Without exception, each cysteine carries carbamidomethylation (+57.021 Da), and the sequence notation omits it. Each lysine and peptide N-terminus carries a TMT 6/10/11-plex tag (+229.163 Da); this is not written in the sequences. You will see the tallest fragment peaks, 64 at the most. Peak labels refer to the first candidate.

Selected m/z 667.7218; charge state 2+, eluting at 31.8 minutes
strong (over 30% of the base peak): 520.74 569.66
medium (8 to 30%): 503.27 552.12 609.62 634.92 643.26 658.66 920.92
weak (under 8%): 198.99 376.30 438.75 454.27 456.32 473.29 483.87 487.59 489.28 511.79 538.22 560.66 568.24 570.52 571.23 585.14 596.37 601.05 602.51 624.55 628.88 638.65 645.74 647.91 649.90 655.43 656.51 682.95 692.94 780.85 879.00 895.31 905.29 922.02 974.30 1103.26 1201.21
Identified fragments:
ion	m/z
prec-H2O²⁺	658.66
b5	905.29
b2	456.32
y6	879.00
Best candidate: LIS(+79.97)S(+79.97)DS(+79.97)ED 80%
Precursor neutral mass: 1333.429 Da

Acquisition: Material from Homo sapiens was analysed. Experimental condition: strain: HEK293T; material: cells; extract: phosphopeptide enrichment (Fe-NTA); fraction: 2. The protease here was trypsin. Fragmentation: CID; instrument: Orbitrap Fusion Lumos. Fragment m/z values are accurate only to about 0.5.